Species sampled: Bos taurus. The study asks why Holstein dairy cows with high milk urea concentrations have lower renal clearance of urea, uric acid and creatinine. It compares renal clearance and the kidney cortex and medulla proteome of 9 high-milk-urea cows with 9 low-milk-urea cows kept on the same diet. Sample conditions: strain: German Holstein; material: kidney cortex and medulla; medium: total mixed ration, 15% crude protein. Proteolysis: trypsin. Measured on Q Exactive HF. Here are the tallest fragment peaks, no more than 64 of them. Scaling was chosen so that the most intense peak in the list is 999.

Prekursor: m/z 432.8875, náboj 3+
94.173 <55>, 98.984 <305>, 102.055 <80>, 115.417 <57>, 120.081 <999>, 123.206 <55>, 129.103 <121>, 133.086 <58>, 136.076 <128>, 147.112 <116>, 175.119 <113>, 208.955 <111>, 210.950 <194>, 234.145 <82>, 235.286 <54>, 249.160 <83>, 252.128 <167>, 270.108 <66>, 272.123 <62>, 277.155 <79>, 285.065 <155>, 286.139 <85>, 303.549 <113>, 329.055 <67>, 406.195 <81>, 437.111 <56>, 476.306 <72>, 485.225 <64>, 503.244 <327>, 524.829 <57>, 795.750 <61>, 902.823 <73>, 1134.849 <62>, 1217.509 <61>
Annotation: 120.081: imm(F), 503.244: y5, 252.128: y5^2, 136.076: imm(Y), 129.103: y1-18, 147.112: y1, 249.160: a2, 234.145: y2, 406.195: y4, 102.055: imm(E), 277.155: b2, 270.108: int. PGD, 272.123: int. EAA
Possible sequences:
#1 LYVEAAFPGDSK [0.90]
Modified residues: none
Calculated mass: 1295.6398 Da
Protein match: Neprilysin (MME, E1BPL8)
Location: 426-437
Precursor neutral mass: 1295.641 Da
Residues whose order the peaks leave open: L1-Y2, V3-F7, G9-D10